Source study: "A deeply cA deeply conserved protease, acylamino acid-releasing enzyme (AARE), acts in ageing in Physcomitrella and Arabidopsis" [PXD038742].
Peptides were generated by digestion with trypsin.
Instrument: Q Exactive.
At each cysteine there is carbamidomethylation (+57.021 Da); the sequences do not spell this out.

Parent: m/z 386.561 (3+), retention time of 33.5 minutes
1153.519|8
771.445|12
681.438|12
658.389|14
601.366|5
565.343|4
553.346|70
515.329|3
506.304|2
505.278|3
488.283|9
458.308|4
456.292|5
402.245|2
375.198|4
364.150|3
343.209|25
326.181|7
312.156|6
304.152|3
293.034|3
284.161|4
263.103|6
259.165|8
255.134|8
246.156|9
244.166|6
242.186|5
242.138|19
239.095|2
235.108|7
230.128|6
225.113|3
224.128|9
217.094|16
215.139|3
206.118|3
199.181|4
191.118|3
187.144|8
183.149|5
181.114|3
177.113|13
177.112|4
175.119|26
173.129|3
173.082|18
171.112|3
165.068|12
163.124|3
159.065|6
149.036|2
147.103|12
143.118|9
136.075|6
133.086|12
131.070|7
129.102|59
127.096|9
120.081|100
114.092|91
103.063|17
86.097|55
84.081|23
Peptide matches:
#1 FDTLKPLPAR, probability 99%
Modifications: none
Calculated mass: 1156.6604 Da
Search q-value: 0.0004
Neutral mass: 1156.661 Da
Order taken from the database: F1-D2
Annotated peaks: 84.081 imm K-NH3, 86.097 imm L/I, 120.081 imm F, 175.119 y1, 235.108 a2, 246.156 y2, 263.103 b2, 326.181 y3-NH3, 343.209 y3, 364.150 b3, 456.292 y4, 553.346 y5, 681.438 y6